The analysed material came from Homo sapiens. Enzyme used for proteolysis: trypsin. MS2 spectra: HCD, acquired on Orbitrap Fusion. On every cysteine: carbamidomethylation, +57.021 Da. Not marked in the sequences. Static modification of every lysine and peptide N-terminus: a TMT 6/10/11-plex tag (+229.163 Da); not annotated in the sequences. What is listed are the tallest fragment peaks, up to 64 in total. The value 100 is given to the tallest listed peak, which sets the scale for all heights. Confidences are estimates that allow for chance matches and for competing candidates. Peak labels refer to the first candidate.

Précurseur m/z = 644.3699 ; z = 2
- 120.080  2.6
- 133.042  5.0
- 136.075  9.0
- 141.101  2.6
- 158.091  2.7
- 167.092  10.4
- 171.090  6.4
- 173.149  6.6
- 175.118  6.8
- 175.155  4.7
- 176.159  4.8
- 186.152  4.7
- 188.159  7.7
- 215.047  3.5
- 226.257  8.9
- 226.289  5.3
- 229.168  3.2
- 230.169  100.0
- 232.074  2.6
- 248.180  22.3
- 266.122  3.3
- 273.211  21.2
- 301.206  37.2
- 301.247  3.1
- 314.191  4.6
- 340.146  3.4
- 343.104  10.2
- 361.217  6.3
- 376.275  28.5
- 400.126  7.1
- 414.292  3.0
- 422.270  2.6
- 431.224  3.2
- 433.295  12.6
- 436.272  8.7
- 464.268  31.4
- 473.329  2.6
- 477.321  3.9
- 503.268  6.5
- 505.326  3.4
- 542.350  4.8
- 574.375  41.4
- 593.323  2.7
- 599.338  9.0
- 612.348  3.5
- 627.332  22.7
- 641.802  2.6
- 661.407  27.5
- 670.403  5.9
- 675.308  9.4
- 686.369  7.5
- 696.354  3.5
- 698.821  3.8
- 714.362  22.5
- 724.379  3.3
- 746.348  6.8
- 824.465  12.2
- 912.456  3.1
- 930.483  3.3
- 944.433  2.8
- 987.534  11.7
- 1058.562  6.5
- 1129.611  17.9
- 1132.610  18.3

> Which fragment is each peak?
376.28,y1+
477.32,y2+
574.38,y3+
661.41,y4+
824.47,y5+
987.53,y6+
301.21,b1+
464.27,b2+
627.33,b3+
714.36,b4+
912.46,b6+
696.35,b4-H2O+
273.21,a1+
436.27,a2+
599.34,a3+
686.37,a4+
136.08,Imm-Y
230.17,tag ion

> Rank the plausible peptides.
{"AYYSPTK": 0.99}

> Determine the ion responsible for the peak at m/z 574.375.
m/z 574.375 is identified as y3+, representing the last 3 residues (PTK), charge 1+.

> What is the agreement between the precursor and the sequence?
Calculated m/z 644.3711 implies an error of -1.9 ppm.

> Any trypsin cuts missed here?
None present.

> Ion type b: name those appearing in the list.
b1, b2, b3, b4 and b6.